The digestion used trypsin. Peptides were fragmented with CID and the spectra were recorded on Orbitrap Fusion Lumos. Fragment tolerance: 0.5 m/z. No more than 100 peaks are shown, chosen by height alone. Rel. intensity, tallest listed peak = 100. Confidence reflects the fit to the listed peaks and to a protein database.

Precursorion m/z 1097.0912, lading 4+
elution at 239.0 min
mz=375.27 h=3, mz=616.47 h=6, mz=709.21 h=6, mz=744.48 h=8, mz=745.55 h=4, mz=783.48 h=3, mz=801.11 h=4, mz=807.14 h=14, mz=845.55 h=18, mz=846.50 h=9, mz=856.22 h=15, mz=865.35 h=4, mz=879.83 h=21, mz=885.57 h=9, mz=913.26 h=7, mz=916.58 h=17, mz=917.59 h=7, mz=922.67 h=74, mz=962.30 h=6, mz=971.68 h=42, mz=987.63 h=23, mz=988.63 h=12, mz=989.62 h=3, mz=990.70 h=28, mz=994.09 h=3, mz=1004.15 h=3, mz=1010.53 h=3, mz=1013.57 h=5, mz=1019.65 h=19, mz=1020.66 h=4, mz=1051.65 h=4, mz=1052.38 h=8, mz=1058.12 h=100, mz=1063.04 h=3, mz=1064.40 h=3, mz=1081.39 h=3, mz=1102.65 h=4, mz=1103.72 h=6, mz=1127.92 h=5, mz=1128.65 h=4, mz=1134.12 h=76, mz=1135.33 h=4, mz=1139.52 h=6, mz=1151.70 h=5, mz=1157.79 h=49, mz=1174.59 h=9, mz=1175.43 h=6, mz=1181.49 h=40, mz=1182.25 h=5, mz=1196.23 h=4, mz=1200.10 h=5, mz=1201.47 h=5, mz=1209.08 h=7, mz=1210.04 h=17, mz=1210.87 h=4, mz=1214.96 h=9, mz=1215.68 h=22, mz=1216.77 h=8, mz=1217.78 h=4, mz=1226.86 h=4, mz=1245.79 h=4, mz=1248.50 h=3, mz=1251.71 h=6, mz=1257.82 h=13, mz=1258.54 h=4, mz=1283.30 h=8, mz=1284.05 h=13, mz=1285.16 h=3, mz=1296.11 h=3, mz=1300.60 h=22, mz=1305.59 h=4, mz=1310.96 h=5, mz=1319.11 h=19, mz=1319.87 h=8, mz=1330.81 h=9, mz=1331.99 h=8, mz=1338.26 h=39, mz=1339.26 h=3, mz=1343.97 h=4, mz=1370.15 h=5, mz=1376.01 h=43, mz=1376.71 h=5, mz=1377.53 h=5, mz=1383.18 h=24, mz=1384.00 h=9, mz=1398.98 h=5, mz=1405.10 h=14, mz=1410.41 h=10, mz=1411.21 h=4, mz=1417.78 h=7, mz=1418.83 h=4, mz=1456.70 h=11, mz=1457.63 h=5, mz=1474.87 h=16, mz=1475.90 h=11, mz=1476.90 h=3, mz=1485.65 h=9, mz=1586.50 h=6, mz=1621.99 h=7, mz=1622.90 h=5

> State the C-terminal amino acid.
Arginine (R).

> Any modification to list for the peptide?
Yes, record a TMT 6/10/11-plex tag on the N-terminus and a TMT 6/10/11-plex tag on K7.

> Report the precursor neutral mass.
4384.336 Da, found by subtracting 1.00728 from the m/z and multiplying the difference by 4.

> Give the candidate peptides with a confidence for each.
{"(tmt)-QVAGTMK(tmt)LELAQYREVAAFAQFGSDLDAATQQLLSR": 0.99}

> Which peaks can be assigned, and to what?
y3 375.27
y5 616.47
y6 744.48
y6 13C 745.55
b18(3+) 807.14
y7 845.55
y7 13C 846.50
b19(3+) or b12-H2O(2+) 856.22
b20(3+) 879.83
y8 916.58
y8 13C 917.59
b21(3+) 922.67
b22(3+) 971.68
y9 987.63
y9 13C 988.63
y27(3+) or b23(3+) 990.70
y10 1102.65
b18(2+) 1210.04
b30(3+) 1214.96
y11 1215.68
y11 13C 1216.77
b19(2+) 1283.30
b20(2+) 1319.11
y12 1330.81
y12 13C 1331.99
b21(2+) 1383.18
y13 1417.78
y13 13C 1418.83
b22(2+) or y14-H2O 1456.70
y14 1474.87
y14 13C 1475.90
y27(2+) 1485.65
y15 1621.99
y15 13C 1622.90